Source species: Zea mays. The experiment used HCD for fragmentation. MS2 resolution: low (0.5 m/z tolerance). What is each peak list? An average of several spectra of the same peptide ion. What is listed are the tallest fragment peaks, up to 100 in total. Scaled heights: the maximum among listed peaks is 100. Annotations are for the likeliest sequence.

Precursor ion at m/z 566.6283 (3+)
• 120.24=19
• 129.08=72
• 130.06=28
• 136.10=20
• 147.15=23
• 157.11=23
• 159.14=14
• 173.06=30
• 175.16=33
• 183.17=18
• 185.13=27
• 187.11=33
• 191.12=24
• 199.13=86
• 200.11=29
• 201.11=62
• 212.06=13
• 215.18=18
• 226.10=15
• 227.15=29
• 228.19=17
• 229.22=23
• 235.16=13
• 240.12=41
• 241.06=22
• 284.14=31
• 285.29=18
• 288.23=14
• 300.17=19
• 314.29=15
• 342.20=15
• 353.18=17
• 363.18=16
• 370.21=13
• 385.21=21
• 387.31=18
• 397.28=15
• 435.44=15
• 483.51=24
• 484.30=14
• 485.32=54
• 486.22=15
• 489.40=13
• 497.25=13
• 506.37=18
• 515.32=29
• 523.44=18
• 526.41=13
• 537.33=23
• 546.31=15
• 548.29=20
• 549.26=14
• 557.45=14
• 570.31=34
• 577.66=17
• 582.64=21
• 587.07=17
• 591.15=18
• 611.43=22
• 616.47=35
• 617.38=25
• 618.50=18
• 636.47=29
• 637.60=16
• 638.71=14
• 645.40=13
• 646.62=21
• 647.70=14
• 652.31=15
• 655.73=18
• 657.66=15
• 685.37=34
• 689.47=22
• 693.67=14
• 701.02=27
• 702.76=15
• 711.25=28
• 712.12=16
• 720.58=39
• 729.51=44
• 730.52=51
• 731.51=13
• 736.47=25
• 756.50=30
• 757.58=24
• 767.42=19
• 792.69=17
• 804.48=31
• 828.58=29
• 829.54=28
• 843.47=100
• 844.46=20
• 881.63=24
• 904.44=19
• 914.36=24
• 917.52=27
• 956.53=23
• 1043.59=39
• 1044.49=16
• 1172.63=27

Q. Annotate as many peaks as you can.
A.
147.15: y1+ +K
284.14: y2+ +H
385.21: y3+ +T
570.31: y5+ +GQ
685.37: y6+ +D
756.50: y7+ +A
843.47: y8+ +S
956.53: y9+ +L
1043.59: y10+ +S
1172.63: y11+ +E
587.07: y11++
636.47: y12++ +V
701.02: y13++ +E
736.47: y14++ +A
227.15: b2+ +LL
526.41: b5+ +AEV
657.66: b13++
129.08: y1-H2O+
199.13: a2+
844.46: y8+ iso1
1044.49: y10+ iso1

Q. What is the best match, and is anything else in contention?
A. LLAEVESLSADGQTHK
Probability correct: 0.99
Could also be: nothing close

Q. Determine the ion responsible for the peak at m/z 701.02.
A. The peak at m/z 701.02 is assigned to y13++, which represents the last 13 residues (EVESLSADGQTHK), charge 2+.

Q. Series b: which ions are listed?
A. b2, b5 and b13.

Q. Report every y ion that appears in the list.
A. y1, y2, y3, y5, y6, y7, y8, y9, y10, y11, y12, y13 and y14.

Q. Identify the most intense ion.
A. The peak at m/z 843.47 is y8+: the last 8 residues (SADGQTHK), charge 1+.